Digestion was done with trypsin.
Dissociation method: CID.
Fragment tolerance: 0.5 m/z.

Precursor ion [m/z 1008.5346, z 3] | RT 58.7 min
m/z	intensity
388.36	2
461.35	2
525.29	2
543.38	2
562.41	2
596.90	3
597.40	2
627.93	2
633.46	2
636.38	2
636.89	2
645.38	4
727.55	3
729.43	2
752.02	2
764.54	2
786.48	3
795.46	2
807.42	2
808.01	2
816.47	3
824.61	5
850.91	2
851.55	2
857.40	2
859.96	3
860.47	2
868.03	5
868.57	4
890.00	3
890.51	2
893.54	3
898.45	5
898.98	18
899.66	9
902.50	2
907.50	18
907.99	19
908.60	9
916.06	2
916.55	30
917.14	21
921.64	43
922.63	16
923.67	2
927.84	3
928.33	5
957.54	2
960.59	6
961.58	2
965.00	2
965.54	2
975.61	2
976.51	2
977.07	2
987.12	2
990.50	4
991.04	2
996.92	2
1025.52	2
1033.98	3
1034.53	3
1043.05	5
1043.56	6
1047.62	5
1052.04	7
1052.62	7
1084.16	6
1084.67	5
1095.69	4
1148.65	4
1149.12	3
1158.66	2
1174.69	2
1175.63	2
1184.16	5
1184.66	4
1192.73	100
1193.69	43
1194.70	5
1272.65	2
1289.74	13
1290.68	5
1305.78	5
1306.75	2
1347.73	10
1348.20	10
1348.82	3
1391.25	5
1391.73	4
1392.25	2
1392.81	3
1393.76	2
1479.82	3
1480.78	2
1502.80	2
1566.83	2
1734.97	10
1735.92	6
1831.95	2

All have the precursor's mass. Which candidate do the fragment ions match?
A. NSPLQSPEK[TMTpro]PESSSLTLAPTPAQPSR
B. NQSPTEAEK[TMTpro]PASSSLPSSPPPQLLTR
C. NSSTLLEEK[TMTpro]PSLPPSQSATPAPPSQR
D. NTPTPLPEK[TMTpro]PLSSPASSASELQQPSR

B (NQSPTEAEK[TMTpro]PASSSLPSSPPPQLLTR).

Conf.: almost certain
Matched peaks: y6 at 727.55, y7 at 824.61, y8 at 921.64, y8++ at 461.35, y10 at 1095.69, y11 at 1192.73, y11++ at 596.90, y12 at 1305.78, y14 at 1479.82, y15 at 1566.83, y17 at 1734.97, y17++ at 868.03, y18++ at 1084.16, y19++ at 1148.65, y20++ at 1184.16, y23++ at 1347.73, y23+++ at 898.98, y24++ at 1391.25, b9 at 1289.74, b9++ at 645.38, b11++ at 729.43, b13++ at 816.47, b14++ at 859.96, b15 at 1831.95, b15++ at 916.55, b18++ at 1052.04, y11-H2O at 1174.69, b15-H2O++ at 907.50, y8 isotope at 922.63, y11 isotope at 1193.69, b9 isotope at 1290.68, y12 isotope at 1306.75, y14 isotope at 1480.78, y17 isotope at 1735.92